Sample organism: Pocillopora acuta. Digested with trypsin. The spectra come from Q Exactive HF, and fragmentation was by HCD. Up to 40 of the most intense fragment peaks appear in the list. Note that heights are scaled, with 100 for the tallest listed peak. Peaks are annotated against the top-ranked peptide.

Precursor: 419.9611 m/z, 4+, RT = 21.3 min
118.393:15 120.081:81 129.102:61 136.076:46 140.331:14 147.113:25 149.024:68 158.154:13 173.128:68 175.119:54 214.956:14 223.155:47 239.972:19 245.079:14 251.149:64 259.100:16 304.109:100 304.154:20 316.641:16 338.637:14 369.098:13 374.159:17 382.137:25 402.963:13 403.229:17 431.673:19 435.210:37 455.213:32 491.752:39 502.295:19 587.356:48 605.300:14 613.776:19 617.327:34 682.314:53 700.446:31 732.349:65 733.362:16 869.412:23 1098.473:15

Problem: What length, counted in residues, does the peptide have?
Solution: The peptide has 14 residues.

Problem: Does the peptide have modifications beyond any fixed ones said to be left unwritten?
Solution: Nope.

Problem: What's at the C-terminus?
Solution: R = arginine.

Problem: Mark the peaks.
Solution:
m/z 175.119: y1
m/z 403.229: y3
m/z 502.295: y4
m/z 617.327: y5
m/z 732.349: y6
m/z 869.412: y7
m/z 435.210: y7^2+
m/z 491.752: y8^2+
m/z 613.776: y10^2+
m/z 682.314: y11^2+
m/z 455.213: y11^3+
m/z 382.137: HED internal

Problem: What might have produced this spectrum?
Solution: LTVHEDIHDDVVER - 99%